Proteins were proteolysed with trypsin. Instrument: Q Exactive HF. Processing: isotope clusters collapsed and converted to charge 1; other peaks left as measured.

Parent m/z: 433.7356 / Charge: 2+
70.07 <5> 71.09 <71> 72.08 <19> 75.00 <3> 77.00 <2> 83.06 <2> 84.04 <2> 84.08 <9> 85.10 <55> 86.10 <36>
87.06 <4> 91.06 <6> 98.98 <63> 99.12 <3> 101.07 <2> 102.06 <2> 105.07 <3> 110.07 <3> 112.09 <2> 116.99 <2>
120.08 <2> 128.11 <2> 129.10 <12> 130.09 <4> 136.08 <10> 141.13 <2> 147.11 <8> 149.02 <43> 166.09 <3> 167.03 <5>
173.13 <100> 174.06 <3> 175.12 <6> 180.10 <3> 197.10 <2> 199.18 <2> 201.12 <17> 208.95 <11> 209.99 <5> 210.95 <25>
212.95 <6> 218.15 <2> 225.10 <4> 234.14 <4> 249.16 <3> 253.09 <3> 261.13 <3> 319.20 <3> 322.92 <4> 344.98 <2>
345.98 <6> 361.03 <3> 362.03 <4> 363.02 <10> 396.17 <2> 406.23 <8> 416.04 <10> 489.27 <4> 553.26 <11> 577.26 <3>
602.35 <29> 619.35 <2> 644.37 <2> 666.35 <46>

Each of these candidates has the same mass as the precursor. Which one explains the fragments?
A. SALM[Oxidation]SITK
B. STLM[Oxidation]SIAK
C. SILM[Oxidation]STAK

The answer is C, SILM[Oxidation]STAK.

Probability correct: 99%
Assigned peaks:
ion	m/z
y1	147.11
y2	218.15
y3	319.20
y4	406.23
y5	553.26
y6	666.35
b2	201.12
y1-H2O	129.10
y1-NH3	130.09
y5-CH4SO	489.27
y6-CH4SO	602.35
a2	173.13
immonium K-NH3	84.08
immonium L/I	86.10